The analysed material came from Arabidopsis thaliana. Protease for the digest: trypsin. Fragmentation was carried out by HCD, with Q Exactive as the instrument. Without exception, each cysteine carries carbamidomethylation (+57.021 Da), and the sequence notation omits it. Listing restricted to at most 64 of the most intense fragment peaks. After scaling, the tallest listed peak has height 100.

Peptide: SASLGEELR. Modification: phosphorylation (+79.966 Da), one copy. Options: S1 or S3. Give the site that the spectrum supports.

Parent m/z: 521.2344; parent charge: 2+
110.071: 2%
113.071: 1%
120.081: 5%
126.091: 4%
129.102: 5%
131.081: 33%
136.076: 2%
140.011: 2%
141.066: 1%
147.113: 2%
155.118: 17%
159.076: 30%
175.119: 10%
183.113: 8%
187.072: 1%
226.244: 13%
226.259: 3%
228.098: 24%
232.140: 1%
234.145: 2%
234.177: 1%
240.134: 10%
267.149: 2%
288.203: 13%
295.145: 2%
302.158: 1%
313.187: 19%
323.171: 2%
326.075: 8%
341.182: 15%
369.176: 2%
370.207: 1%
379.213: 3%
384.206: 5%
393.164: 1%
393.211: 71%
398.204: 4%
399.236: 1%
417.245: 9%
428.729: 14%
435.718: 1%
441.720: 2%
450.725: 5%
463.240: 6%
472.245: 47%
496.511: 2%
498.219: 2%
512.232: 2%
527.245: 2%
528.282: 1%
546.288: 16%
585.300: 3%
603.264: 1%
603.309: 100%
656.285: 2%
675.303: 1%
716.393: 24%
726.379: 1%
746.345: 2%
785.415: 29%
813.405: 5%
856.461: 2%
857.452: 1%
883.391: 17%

The ions b2 at 159.076 and y7 at 883.391 fit S3 and not S1. The modification is on S3: SAS(ph)LGEELR.

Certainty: 0.99
Peak assignments: 131.081 = a2, 141.066 = b2-H2O, 159.076 = b2, 175.119 = y1, 187.072 = int GE, 228.098 = b3-H3PO4, 288.203 = y2, 302.158 = y5++, 326.075 = b3, 341.182 = b4-H3PO4, 393.211 = y7-H3PO4++, 398.204 = b5-H3PO4, 399.236 = y3-H2O, 417.245 = y3, 428.729 = y8-H3PO4++, 472.245 = precursor-H3PO4++, 512.232 = precursor-H2O++, 527.245 = b6-H3PO4, 528.282 = y4-H2O, 546.288 = y4, 585.300 = y5-H2O, 603.309 = y5, 656.285 = b7-H3PO4, 716.393 = y6, 785.415 = y7-H3PO4, 883.391 = y7